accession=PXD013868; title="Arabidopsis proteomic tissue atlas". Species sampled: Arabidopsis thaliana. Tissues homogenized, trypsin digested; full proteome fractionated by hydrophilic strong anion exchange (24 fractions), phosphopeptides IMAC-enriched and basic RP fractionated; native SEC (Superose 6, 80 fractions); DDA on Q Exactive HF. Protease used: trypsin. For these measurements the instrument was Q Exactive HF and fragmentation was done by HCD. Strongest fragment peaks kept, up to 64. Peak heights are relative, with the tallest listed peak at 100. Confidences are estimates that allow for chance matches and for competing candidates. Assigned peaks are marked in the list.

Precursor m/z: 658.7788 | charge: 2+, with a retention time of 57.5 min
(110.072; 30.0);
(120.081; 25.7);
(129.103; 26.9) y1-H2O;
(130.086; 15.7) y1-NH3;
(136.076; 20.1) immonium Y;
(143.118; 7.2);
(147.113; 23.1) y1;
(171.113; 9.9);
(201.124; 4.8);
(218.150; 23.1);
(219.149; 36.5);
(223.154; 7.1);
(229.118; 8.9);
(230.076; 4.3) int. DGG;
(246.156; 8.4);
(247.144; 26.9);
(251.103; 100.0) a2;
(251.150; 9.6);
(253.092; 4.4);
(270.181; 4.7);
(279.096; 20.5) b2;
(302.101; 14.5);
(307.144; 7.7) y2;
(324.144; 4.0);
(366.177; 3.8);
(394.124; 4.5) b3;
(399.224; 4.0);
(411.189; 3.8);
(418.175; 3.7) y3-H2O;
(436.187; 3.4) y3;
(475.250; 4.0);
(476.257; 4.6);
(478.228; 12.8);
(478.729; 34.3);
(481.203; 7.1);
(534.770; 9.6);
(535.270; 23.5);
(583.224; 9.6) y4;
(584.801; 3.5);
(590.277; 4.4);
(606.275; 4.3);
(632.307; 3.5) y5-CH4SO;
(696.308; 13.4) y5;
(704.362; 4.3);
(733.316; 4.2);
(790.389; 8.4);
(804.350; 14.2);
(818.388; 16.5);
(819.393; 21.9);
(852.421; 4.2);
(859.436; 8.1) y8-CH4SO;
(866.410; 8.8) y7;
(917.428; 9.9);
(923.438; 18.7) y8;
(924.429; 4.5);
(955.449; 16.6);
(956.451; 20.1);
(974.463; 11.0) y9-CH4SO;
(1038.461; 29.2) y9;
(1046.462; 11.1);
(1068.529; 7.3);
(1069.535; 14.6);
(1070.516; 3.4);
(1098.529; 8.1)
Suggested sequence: DYDGGLLM(+15.99)EC(+57.02)K, 0.99
Monoisotopic mass: 1315.5424 Da
Explained intensity: 39%
Precursor neutral mass: 1315.543 Da